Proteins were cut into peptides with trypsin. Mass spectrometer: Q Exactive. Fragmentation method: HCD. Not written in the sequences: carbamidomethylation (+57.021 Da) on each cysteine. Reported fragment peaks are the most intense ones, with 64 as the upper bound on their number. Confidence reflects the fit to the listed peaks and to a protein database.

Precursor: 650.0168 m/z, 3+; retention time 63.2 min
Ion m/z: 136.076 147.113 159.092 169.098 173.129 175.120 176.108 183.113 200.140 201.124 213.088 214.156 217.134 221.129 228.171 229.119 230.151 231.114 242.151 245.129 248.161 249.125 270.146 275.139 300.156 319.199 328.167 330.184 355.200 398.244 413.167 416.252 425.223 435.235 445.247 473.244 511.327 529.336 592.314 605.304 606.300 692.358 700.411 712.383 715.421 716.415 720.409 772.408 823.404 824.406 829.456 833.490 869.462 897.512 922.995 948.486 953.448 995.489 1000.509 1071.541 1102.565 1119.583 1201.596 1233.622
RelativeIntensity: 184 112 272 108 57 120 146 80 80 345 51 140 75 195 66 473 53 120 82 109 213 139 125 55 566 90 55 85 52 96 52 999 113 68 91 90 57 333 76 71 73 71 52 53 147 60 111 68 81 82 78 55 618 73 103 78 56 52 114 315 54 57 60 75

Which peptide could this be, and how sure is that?
FTVKPFIDGNNWLPATK (almost certain)

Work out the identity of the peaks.
147.113	y1
248.161	y2
319.199	y3
416.252	y4
529.336	y5
715.421	y6
829.456	y7
249.125	b2
720.409	b6
833.490	b7
1119.583	b10
1233.622	b11
230.151	y2-H2O
398.244	y4-H2O
511.327	y5-H2O
231.114	b2-H2O
330.184	b3-H2O
1102.565	b10-NH3
221.129	a2
270.146	int(PAT)
473.244	int(PFID)
159.092	W immonium

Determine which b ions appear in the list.
b2, b6, b7, b10 and b11.

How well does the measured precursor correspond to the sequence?
The calculated m/z comes out at 650.0158, for an error of +1.6 ppm.